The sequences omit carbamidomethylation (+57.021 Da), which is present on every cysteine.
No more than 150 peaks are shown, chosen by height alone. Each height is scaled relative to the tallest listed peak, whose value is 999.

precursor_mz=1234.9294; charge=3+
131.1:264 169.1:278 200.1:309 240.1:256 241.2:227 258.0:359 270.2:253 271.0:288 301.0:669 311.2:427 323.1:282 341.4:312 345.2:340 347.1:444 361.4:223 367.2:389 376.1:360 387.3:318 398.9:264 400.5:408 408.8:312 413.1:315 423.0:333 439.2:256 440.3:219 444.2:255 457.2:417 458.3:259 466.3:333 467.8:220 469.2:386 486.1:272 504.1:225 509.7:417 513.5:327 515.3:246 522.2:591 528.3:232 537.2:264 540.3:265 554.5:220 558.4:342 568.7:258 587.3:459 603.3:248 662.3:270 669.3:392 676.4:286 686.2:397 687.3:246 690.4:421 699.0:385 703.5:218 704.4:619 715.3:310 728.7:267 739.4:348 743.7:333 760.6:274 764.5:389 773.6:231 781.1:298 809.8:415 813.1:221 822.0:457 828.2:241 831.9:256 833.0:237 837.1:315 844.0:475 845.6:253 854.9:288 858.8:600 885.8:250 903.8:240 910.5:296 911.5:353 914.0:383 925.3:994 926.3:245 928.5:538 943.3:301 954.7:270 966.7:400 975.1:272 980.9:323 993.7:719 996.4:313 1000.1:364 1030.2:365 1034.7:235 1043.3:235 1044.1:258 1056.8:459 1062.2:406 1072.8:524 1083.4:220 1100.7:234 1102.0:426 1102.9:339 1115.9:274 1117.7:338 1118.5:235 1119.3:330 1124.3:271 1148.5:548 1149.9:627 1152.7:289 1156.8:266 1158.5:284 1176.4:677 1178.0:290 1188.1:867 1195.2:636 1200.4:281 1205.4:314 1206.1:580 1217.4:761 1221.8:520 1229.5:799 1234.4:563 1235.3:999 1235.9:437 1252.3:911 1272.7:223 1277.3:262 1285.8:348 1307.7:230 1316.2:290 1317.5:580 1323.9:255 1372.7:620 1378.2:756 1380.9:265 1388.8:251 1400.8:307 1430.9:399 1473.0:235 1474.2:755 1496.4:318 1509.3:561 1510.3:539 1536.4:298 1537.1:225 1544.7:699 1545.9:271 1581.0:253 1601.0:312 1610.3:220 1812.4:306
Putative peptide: ASAQEQAASVEEQFAAVQETAATVDEITHSGAQISK
Conf.: probable, 90%
Other candidates: none close
PTMs: none
Elemental formula: C155H248N44O61
Precursor error: +0.2 ppm
Explained intensity: 13%
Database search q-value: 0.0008
Protein match: Methyl-accepting chemotaxis protein (KEC54_15885, A0A2N9AQD0)
Protein positions: 323-358
Protein's organism: Methylorubrum extorquens
Fragment annotation: [(1474.2, "y(28)²⁺"), (993.7, "y(19)²⁺"), (1544.7, "y(30)²⁺"), (1509.3, "y(29)²⁺"), (928.5, "y(9)"), (347.1, "y(3)"), (690.4, "y(7)"), (686.2, "b(7)"), (1285.8, "y(12)"), (943.3, "b(10)"), (910.5, "y(9)-H2O"), (1316.2, "y(25)²⁺"), (1380.9, "y(26)²⁺"), (131.1, "a(2)"), (603.3, "y(6)"), (1043.3, "y(20)²⁺"), (1100.7, "b(22)-H2O²⁺"), (528.3, "y(5)-H2O")]

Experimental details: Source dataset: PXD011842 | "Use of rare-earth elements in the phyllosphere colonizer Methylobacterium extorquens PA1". Taxon: Methylorubrum extorquens PA1. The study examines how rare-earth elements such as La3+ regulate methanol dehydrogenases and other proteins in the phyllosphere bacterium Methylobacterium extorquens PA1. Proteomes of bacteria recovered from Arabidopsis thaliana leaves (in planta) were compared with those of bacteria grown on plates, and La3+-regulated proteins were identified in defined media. Recorded for this sample: strain: PA1; material: bacterial cells. The proteins had been digested by trypsin. Instrument used: Orbitrap Fusion. Fragmentation used: HCD. Fragment tolerance: 0.5 m/z.